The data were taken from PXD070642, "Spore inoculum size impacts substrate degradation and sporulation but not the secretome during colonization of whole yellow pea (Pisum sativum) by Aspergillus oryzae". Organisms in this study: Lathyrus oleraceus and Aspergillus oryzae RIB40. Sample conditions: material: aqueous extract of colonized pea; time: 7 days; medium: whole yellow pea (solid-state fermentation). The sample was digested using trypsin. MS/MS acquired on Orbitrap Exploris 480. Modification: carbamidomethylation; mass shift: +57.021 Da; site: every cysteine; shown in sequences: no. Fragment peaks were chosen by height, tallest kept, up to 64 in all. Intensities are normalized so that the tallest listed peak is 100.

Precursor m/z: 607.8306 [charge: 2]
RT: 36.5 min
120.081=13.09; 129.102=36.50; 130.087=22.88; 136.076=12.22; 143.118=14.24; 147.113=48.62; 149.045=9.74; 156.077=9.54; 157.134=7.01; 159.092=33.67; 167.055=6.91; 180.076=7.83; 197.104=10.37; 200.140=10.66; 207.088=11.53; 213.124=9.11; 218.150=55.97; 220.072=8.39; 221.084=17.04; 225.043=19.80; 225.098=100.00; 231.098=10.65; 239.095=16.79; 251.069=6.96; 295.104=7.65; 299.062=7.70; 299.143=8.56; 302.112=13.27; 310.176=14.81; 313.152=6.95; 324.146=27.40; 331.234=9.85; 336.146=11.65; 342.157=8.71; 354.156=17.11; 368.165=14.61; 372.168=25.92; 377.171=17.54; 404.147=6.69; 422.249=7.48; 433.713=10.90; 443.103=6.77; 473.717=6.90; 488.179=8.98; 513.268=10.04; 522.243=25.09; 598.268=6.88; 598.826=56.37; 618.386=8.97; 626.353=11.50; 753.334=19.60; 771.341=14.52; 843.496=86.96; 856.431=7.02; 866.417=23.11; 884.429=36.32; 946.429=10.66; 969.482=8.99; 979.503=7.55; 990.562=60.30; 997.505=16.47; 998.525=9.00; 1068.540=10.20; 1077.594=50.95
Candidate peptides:
* HSFPQSSLIAK: 0.99
Mods: none; Calculated mass: 1213.6455 Da; Cleavages seen: 8 of 10; Organism: Aspergillus oryzae; Measured neutral mass: 1213.647 Da
Fragment assignments:
m/z 120.081: immonium F
m/z 129.102: y1-H2O
m/z 130.087: y1-NH3
m/z 147.113: y1
m/z 197.104: a2
m/z 200.140: y2-H2O
m/z 207.088: b2-H2O
m/z 218.150: y2
m/z 225.098: b2
m/z 299.143: b5^2
m/z 313.152: int PQS
m/z 331.234: y3
m/z 354.156: b3-H2O
m/z 372.168: b3
m/z 377.171: b7-H2O^2
m/z 422.249: y8^2
m/z 433.713: b8-H2O^2
m/z 513.268: int PQSSL
m/z 598.826: prec-H2O^2
m/z 618.386: y6
m/z 626.353: int PQSSLI
m/z 753.334: b7-H2O
m/z 771.341: b7
m/z 843.496: y8
m/z 856.431: a8
m/z 866.417: b8-H2O
m/z 884.429: b8
m/z 979.503: b9-H2O
m/z 990.562: y9
m/z 997.505: b9
m/z 1068.540: b10
m/z 1077.594: y10